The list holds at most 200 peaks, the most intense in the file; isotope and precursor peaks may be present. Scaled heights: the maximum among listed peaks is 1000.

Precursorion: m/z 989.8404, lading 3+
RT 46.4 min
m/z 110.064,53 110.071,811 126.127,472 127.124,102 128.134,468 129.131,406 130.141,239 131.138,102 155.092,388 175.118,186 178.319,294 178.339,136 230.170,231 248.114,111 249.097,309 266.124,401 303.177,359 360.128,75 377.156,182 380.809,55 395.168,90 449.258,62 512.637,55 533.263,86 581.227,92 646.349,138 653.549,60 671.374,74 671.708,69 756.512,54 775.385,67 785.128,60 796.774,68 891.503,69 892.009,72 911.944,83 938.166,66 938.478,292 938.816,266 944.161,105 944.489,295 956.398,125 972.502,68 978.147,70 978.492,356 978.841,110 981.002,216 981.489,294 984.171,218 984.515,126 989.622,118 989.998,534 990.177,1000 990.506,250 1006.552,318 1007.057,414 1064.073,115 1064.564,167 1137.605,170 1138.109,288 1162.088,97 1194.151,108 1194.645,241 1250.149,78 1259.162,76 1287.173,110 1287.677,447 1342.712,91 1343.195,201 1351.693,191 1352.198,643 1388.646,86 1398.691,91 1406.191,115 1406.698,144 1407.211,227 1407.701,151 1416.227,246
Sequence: HQEGEIFDTEK[TMT6plex]EK[TMT6plex]YEITEQR
Confidence: high
PTMs: a TMT 6/10/11-plex tag on K11 and a TMT 6/10/11-plex tag on K13; Mass error: -1.1 ppm; Share of listed intensity explained: 48%; Protein match: Large ribosomal subunit protein eL6 (RPL6, Q02878); Protein's organism: Homo sapiens; Residues whose order the peaks leave open: H1-Q2, G4-E5, T9-E10, K11-Y14, T17-E18
Peaks accounted for:
y1: 175.118
y2: 303.177
y4: 533.263
y5: 646.349
y6: 775.385
y10++: 891.503
y12++: 1006.552
y13++: 1064.073
y14++: 1137.605
y15++: 1194.151
y17++: 1287.173
y18++: 1351.693
b2: 266.124
b3: 395.168
b5: 581.227
b8: 956.398
y16-NH3++: 1250.149
y18-H2O++: 1342.712
y18-NH3++: 1343.195
b2-H2O: 248.114
b2-NH3: 249.097
b3-H2O: 377.156
precursor-NH3+++: 984.171
immonium H: 110.071
whole tag: 230.170
tag reporter: 126.127
tag reporter: 127.124
tag reporter: 128.134
tag reporter: 129.131
tag reporter: 130.141
tag reporter: 131.138
y10++ 13C: 892.009
y12++ 13C: 1007.057
y14++ 13C: 1138.109
y15++ 13C: 1194.645

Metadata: The sample is from Homo sapiens. Proteins were digested with trypsin. Precursors were fragmented using HCD; instrument: Orbitrap Fusion Lumos.